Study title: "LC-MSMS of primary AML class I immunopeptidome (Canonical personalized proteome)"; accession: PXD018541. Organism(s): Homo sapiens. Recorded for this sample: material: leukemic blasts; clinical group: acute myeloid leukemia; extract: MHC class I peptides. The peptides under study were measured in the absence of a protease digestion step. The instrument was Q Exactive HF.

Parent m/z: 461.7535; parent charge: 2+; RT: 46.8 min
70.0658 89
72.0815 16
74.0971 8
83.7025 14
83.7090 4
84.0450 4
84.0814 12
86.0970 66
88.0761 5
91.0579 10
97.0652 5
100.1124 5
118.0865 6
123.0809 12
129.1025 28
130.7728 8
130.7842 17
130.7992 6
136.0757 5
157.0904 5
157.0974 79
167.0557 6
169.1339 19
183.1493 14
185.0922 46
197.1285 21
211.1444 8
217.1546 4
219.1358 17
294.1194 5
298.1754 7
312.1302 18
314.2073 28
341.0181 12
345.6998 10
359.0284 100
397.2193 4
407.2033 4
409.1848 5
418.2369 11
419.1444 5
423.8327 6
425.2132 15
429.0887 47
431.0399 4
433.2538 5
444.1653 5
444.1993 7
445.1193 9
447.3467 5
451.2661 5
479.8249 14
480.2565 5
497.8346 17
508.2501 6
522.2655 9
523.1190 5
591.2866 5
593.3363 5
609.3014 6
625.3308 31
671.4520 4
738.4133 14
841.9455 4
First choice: SPLSSHPVV - 99%
Mods: none; Formula: C41H67N11O13; Theoretical neutral mass: 921.4920 Da; Mass error: +0.5 ppm; Taxon: Homo sapiens; Residues whose order the peaks leave open: none
Peaks accounted for:
* 118.0865 = y1
* 217.1546 = y2
* 314.2073 = y3
* 451.2661 = y4
* 625.3308 = y6
* 738.4133 = y7
* 418.2369 = y8++
* 185.0922 = b2
* 298.1754 = b3
* 609.3014 = b6
* 433.2538 = y4-H2O
* 591.2866 = b6-H2O
* 157.0974 = a2
* 169.1339 = int(PV-CO)
* 183.1493 = int(PL-CO)
* 197.1285 = int(PV)
* 211.1444 = int(PL)
* 294.1194 = int(SSH-H2O)
* 312.1302 = int(SSH)
* 409.1848 = int(SSHP)
* 425.2132 = int(LSSH)
* 522.2655 = int(PLSSH)
* 70.0658 = imm. P
* 72.0815 = imm. V
* 86.0970 = imm. L/I